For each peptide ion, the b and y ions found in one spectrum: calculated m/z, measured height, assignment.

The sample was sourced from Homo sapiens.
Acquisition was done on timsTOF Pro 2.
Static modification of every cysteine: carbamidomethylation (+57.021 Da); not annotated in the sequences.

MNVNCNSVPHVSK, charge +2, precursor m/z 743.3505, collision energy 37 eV
Peak: 246.091, Intensity: 100 <b(2)> | Peak: 345.159, Intensity: 75 <b(3)> |
Peak: 666.393, Intensity: 70 <y(6)> | Peak: 459.202, Intensity: 66 <b(4)> |
Peak: 733.276, Intensity: 55 <b(6)> | Peak: 567.325, Intensity: 54 <y(5)> |
Peak: 619.233, Intensity: 52 <b(5)> | Peak: 1252.556, Intensity: 46 <b(11)> |
Peak: 867.468, Intensity: 26 <y(8)> | Peak: 919.376, Intensity: 24 <b(8)> |
Peak: 1027.499, Intensity: 17 <y(9)>

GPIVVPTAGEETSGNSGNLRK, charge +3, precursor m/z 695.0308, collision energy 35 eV
Peak: 809.395, Intensity: 100 <y(16)^2+> | Peak: 367.234, Intensity: 36 <b(4)> |
Peak: 581.794, Intensity: 28 <y(11)^2+> | Peak: 858.929, Intensity: 26 <y(17)^2+> |
Peak: 268.166, Intensity: 25 <b(3)> | Peak: 674.826, Intensity: 24 <y(13)^2+> |
Peak: 710.345, Intensity: 23 <y(14)^2+> | Peak: 1050.547, Intensity: 23 <b(11)> |
Peak: 760.869, Intensity: 23 <y(15)^2+> | Peak: 674.394, Intensity: 23 <y(6)> |
Peak: 845.459, Intensity: 23 <y(8)> | Peak: 788.437, Intensity: 22 <y(7)> |
Peak: 1162.581, Intensity: 21 <y(11)> | Peak: 664.403, Intensity: 21 <b(7)> |
Peak: 932.491, Intensity: 20 <y(9)> | Peak: 1419.682, Intensity: 20 <y(14)> |
Peak: 466.302, Intensity: 18 <b(5)> | Peak: 908.463, Intensity: 17 <y(18)^2+> |
Peak: 530.341, Intensity: 16 <y(4)> | Peak: 1348.645, Intensity: 15 <y(13)> |
Peak: 1033.538, Intensity: 14 <y(10)> | Peak: 965.005, Intensity: 14 <y(19)^2+> |
Peak: 735.440, Intensity: 5 <b(8)>

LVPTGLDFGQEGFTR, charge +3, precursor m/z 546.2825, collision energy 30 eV
Peak: 609.299, Intensity: 100 <y(5)> | Peak: 712.844, Intensity: 89 <y(13)^2+> |
Peak: 480.257, Intensity: 80 <y(4)> | Peak: 423.235, Intensity: 56 <y(3)> |
Peak: 369.182, Intensity: 56 <y(6)^2+> | Peak: 613.794, Intensity: 56 <y(11)^2+> |
Peak: 1056.474, Intensity: 45 <y(9)> | Peak: 794.379, Intensity: 35 <y(7)> |
Peak: 737.358, Intensity: 34 <y(6)> | Peak: 900.483, Intensity: 5 <b(9)>